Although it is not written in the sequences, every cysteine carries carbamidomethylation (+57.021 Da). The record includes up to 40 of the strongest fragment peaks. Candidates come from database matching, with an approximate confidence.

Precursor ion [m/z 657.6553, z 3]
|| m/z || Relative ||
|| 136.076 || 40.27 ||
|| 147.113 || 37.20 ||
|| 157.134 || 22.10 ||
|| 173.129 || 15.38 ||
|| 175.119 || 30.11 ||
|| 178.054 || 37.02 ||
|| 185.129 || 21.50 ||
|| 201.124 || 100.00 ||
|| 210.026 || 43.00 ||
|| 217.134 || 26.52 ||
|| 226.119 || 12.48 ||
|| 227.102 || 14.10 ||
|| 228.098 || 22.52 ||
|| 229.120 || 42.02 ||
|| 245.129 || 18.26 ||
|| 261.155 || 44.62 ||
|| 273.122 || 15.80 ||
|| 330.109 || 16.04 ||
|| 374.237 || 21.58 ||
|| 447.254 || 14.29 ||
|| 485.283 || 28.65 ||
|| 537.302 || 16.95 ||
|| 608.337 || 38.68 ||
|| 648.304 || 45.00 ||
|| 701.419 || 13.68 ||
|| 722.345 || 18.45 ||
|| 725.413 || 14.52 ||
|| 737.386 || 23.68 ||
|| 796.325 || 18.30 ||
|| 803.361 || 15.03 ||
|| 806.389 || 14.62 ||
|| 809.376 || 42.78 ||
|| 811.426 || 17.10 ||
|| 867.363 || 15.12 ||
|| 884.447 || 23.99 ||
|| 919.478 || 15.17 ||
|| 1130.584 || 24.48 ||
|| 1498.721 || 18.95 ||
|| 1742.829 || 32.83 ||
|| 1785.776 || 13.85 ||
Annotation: 147.113 = y1 +K, 261.155 = y2 +N, 374.237 = y3 +L, 537.302 = y4 +Y, 608.337 = y5 +A, 737.386 = y6 +E, 884.447 = y7 +F, 1498.721 = y12, 1742.829 = y14 +PF, 229.120 = b2 +VE, 201.124 = a2, 217.134 = internal-PF-CO, 227.102 = internal-EP, 245.129 = internal-PF, 136.076 = immonium Y
What it could be:
  VEPFKNDQEFEAYLNK	99%
Modified residues: none
Elemental formula: C90H131N21O29
Precursor error: +1.0 ppm
Matched intensity: 48%
Cleavages seen: 9 of 15
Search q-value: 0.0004
Protein: NAD-specific glutamate dehydrogenase (GDH2, P33327)
Protein positions: 489-504
Species: Saccharomyces cerevisiae
Precursor neutral mass: 1969.944 Da
Residues the ladder does not order: V1-E2, P3-F4, K5-E9

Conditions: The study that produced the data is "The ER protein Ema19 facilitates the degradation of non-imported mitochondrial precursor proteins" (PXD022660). Organisms in this study: Chlamydomonas reinhardtii and Saccharomyces cerevisiae. The sample: material: cell lysate; medium: full medium with 2% glucose; extract: GFP-Trap co-immunoprecipitation, on-bead tryptic digest. Protein cleavage by trypsin. The spectra were recorded on Q Exactive HF. The software merged each recognised isotope cluster into one peak at charge 1.